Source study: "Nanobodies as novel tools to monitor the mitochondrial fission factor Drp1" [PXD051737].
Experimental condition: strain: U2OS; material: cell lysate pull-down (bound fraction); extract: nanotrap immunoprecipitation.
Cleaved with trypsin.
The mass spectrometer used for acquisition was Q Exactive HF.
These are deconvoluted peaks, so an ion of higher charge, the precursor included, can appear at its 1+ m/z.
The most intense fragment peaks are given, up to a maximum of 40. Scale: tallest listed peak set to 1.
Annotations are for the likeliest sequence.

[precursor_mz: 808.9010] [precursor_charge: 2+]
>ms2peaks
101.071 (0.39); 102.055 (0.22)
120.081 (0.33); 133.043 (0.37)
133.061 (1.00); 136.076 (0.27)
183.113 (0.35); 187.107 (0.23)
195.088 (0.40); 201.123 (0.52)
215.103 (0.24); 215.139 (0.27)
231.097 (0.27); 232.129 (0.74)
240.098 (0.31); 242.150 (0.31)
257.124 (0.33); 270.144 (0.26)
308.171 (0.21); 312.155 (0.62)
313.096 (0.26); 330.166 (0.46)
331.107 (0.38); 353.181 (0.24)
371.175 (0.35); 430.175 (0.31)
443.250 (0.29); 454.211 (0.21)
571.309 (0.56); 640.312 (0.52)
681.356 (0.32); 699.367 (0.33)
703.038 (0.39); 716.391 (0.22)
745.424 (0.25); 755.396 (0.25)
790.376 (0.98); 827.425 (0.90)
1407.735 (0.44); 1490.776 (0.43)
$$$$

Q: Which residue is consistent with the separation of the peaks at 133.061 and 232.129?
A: Between the peaks lies a gap of 99.068, matching valine (V), for which the residue mass is 99.068.

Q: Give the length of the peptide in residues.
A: Length: 14 residues.

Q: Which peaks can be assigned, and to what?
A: 101.071 = immonium Q; 102.055 = immonium E; 133.043 = immonium C(cam); 133.061 = y(1); 183.113 = b(2)-H2O; 187.107 = internal SV; 201.123 = b(2); 215.103 = y(2)-NH3; 231.097 = internal TE; 232.129 = y(2); 242.150 = internal LQ; 257.124 = internal QQ; 312.155 = b(3)-H2O; 330.166 = b(3); 371.175 = internal PLC(+57.02); 443.250 = b(4); 571.309 = b(5); 681.356 = b(6)-H2O; 699.367 = b(6); 790.376 = y(7); 827.425 = b(7)

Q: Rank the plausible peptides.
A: VTELQQQPLC(+57.02)TSVN
Confidence: very strong

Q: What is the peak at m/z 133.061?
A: m/z 133.061 corresponds to y(1), i.e. the last residue (N), charge 1+.

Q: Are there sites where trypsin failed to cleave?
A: Count: 0.

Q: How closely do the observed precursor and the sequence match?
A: The calculated m/z comes out at 808.9011, for an error of -0.1 ppm.

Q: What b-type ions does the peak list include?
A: b2, b3, b4, b5, b6 and b7.